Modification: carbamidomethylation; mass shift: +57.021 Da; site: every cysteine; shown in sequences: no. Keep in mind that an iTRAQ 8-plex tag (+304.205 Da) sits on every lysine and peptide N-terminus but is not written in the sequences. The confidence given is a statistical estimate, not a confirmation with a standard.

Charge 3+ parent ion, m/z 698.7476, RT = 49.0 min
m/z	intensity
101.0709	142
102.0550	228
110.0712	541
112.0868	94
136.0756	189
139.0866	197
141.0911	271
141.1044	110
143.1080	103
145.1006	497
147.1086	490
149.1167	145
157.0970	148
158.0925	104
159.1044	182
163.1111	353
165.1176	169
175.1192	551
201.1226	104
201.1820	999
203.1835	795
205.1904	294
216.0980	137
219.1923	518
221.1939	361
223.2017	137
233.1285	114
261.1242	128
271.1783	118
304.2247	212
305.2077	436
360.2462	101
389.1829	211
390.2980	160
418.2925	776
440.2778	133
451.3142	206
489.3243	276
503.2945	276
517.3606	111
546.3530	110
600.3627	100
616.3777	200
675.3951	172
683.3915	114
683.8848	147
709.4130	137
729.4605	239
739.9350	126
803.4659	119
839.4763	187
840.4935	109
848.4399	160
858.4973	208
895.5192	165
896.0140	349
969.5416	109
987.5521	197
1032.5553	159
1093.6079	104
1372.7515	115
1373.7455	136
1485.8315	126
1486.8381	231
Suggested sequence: LAGEKEELLSQIR, probability 99%
Mods: only the fixed ones; Molecular formula: C78[13C]14H160N24[15N]2O28; Theoretical neutral mass: 2093.2306 Da; Cleavages seen: 10 of 12; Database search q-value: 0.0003; Protein match: Leucine-rich repeat flightless-interacting protein 2 (LRRFIP2, A0A452FI03); Residues: 573-585; Protein's organism: Capra hircus
Peak annotations:
101.0709	142	imm Q
102.0550	228	imm E
110.0712	541	none
112.0868	94	imm R-17
136.0756	189	none
139.0866	197	none
141.0911	271	none
141.1044	110	none
143.1080	103	none
145.1006	497	none
147.1086	490	none
149.1167	145	none
157.0970	148	none
158.0925	104	y1-17
159.1044	182	none
163.1111	353	none
165.1176	169	none
175.1192	551	y1
201.1226	104	none
201.1820	999	none
203.1835	795	none
205.1904	294	none
216.0980	137	none
219.1923	518	none
221.1939	361	none
223.2017	137	none
233.1285	114	none
261.1242	128	none
271.1783	118	y2-17
304.2247	212	none
305.2077	436	none
360.2462	101	none
389.1829	211	none
390.2980	160	a1
418.2925	776	b1
440.2778	133	none
451.3142	206	none
489.3243	276	b2
503.2945	276	y4
517.3606	111	none
546.3530	110	b3
600.3627	100	none
616.3777	200	y5
675.3951	172	b4
683.3915	114	b7(2+)
683.8848	147	none
709.4130	137	none
729.4605	239	y6
739.9350	126	b8(2+)
803.4659	119	y11(2+)
839.4763	187	none
840.4935	109	y7-18
848.4399	160	none
858.4973	208	y7
895.5192	165	b11-17(2+)
896.0140	349	b11-17(2+)+i
969.5416	109	y8-18
987.5521	197	y8
1032.5553	159	none
1093.6079	104	none
1372.7515	115	none
1373.7455	136	none
1485.8315	126	none
1486.8381	231	none

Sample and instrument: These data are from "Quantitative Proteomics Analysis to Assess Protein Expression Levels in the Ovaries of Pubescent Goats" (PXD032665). Sample origin: Capra hircus. Recorded for this sample: strain: Anhui white goat; material: ovary; itraq mix: prepubertal and pubertal ovaries. The proteins had been digested by trypsin. The peptides were measured on Q Exactive HF.